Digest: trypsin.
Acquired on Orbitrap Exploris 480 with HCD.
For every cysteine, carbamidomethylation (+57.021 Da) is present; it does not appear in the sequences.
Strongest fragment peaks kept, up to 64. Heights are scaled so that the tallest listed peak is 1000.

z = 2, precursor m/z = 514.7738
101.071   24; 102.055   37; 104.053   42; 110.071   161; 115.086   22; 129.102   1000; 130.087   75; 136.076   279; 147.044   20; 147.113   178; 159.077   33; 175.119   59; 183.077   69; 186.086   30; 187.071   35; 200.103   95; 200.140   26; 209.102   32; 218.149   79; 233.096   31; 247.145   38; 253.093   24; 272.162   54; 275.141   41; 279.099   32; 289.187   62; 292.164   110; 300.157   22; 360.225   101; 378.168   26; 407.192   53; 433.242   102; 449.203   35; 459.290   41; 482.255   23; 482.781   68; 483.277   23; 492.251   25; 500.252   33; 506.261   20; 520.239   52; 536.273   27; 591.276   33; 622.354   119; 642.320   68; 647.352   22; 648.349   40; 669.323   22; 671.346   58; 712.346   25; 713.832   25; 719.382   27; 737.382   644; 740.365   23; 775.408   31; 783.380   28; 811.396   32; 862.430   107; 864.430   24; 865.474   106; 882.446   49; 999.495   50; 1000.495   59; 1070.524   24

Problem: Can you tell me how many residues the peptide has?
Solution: 9 residues long.

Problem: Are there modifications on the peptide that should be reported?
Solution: None.

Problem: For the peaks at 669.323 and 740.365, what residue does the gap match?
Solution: For a gap of 71.042, the match is alanine (A), with residue mass 71.037.

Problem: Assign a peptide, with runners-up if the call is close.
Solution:
* YKDYVAAAK, high, 99%

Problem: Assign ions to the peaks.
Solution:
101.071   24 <?>; 102.055   37 <?>; 104.053   42 <?>; 110.071   161 <?>; 115.086   22 <?>; 129.102   1000 <y1-H2O>; 130.087   75 <y1-NH3>; 136.076   279 <Imm-Y>; 147.044   20 <?>; 147.113   178 <y1>; 159.077   33 <?>; 175.119   59 <?>; 183.077   69 <?>; 186.086   30 <?>; 187.071   35 <?>; 200.103   95 <?>; 200.140   26 <y2-H2O>; 209.102   32 <?>; 218.149   79 <y2>; 233.096   31 <?>; 247.145   38 <?>; 253.093   24 <?>; 272.162   54 <y3-NH3>; 275.141   41 <b2-NH3>; 279.099   32 <int DY>; 289.187   62 <y3>; 292.164   110 <b2>; 300.157   22 <?>; 360.225   101 <y4>; 378.168   26 <int DYV>; 407.192   53 <b3>; 433.242   102 <y8++>; 449.203   35 <int DYVA>; 459.290   41 <y5>; 482.255   23 <?>; 482.781   68 <?>; 483.277   23 <?>; 492.251   25 <?>; 500.252   33 <?>; 506.261   20 <precursor-NH3++>; 520.239   52 <?>; 536.273   27 <?>; 591.276   33 <?>; 622.354   119 <y6>; 642.320   68 <?>; 647.352   22 <?>; 648.349   40 <?>; 669.323   22 <b5>; 671.346   58 <?>; 712.346   25 <?>; 713.832   25 <?>; 719.382   27 <?>; 737.382   644 <y7>; 740.365   23 <b6>; 775.408   31 <?>; 783.380   28 <?>; 811.396   32 <b7>; 862.430   107 <?>; 864.430   24 <b8-H2O>; 865.474   106 <y8>; 882.446   49 <?>; 999.495   50 <?>; 1000.495   59 <?>; 1070.524   24 <?>
Probably mixed in: AQSAIAHSQSGINTR, 3+, precursor 514.26. Ions: y1 175.12, b2 200.10, y7 775.41, y8 862.43, y9 999.50, y10 1070.52